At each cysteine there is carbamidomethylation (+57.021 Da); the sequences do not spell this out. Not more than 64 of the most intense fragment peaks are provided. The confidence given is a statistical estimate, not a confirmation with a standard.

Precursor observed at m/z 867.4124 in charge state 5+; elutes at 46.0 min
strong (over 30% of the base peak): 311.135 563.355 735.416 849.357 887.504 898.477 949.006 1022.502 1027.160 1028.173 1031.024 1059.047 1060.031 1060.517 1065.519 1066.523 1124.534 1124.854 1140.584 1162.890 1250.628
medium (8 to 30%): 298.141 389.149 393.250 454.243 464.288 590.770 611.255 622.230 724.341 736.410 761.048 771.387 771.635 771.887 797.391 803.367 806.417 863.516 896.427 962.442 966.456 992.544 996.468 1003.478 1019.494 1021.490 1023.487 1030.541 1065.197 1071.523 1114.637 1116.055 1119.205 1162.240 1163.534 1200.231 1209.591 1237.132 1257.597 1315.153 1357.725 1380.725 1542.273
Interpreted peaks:
- y3, 393.250
- int(PNNK), 454.243
- y4, 464.288
- y5, 563.355
- b6, 622.230
- y7, 735.416
- b8, 849.357
- y16++, 898.477
- y17++, 949.006
- b9, 962.442
- y9, 992.544
- y27+++, 1028.173
- y18++, 1030.541
- y19++, 1059.047
- y29+++, 1124.534
- y20++, 1140.584
- y30+++, 1162.240
- b31+++, 1200.231
- y22++, 1250.628
- y23++, 1315.153
Candidate sequences:
1. LCM[Oxidation]GSGLNLCEPNNKEGYYGYTGAFRCLVEKGDVAFVK: 90%
Mods: oxidation on M3; Theoretical neutral mass: 4332.0112 Da; Error: +3.3 ppm; Matched intensity: 40%; Backbone bonds with an ion: 16 of 37; From protein: Serotransferrin (TF, P02787); Organism: Homo sapiens; Residues whose order the peaks leave open: L1-G6, L7-N8, C10-E11, P12-K15, G17-Y18, G23-V29, E30-K31, G32-D33, F36-K38

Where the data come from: Organism of origin: Homo sapiens. Experimental condition: strain: primary adipose-derived stem cells; medium: StemPro E8 serum- and albumin-free medium; time: 24 h preconditioning; method: nanoUPLC C18 reversed phase, Q Exactive Plus, positive mode, label-free. Proteins were proteolysed with trypsin. Fragmentation was carried out by HCD.